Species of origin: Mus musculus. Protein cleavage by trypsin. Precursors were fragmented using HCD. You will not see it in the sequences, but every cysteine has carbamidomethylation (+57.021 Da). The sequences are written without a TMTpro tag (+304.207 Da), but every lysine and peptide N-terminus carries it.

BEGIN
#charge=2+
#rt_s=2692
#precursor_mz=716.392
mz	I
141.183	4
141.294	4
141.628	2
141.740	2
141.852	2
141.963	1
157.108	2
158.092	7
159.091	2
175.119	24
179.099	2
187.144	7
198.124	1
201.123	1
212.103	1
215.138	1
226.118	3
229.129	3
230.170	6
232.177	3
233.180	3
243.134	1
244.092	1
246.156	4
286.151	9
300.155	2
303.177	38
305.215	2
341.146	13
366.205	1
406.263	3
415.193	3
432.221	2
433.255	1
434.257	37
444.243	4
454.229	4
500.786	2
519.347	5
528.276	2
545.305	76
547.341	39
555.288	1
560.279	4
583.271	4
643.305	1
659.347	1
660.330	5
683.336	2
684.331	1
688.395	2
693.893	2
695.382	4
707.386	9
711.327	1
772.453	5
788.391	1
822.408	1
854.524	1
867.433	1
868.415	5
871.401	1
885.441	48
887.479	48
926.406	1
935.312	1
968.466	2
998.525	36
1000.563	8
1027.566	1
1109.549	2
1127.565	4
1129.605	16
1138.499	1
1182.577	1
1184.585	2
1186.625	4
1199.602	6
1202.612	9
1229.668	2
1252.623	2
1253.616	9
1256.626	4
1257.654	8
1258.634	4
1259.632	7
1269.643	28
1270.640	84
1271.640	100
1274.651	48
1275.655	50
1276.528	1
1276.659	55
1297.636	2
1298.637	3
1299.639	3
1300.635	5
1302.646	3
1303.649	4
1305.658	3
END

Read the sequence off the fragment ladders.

In neutral form, the 2+ precursor at m/z 716.392 has a mass of 1430.769 Da.

Starting from water plus a proton (19.018), the y series reads from the C-terminus:
y1 175.119: +156.101 = R
y2 246.156: +71.037 = A
y3 303.177: +57.021 = G
y4 432.221: +129.044 = E
y5 545.305: +113.084 = L/I
y6 660.330: +115.025 = D
y7 788.391: +128.061 = Q
y8 885.441: +97.050 = P
y9 998.525: +113.084 = L/I
Whole peptide (MH+) minus the last y ion: 433.25 = E with the terminal +304.21

The b series goes from the N-terminus, and its starting value is a proton (1.007):
b1 434.257: +433.250 = E with the terminal +304.21
b2 547.341: +113.084 = L/I
b4 772.453: +225.112 = tentatively P + Q, order unknown
b5 887.479: +115.026 = D
b6 1000.563: +113.084 = L/I
b7 1129.605: +129.042 = E
b8 1186.625: +57.020 = G
b9 1257.654: +71.029 = A
From the last b ion up to MH+ less water: 156.11 = R

The peptide ELPQDLEGAR is the match, with a theoretical mass of 1430.769 Da. Caveat: nothing in these steps tells L from I.

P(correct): 99%
Marked peaks: 157.108 is y1-H2O; 158.092 is y1-NH3; 175.119 is y1; 198.124 is int PQ-CO; 215.138 is int LE-CO; 226.118 is int PQ; 229.129 is y2-NH3; 243.134 is int LE; 244.092 is int QD; 246.156 is y2; 286.151 is y3-NH3; 300.155 is int LEG; 303.177 is y3; 305.215 is tag ion; 341.146 is int PQD; 406.263 is a1; 415.193 is y4-NH3; 432.221 is y4; 434.257 is b1; 454.229 is int LPQD; 519.347 is a2; 528.276 is y5-NH3; 545.305 is y5; 547.341 is b2; 583.271 is int PQDLE; 643.305 is y6-NH3; 660.330 is y6; 707.386 is prec-H2O(2+); 772.453 is b4; 788.391 is y7; 867.433 is y8-H2O; 868.415 is y8-NH3; 885.441 is y8; 887.479 is b5; 998.525 is y9; 1000.563 is b6; 1129.605 is b7; 1186.625 is b8; 1229.668 is a9; 1257.654 is b9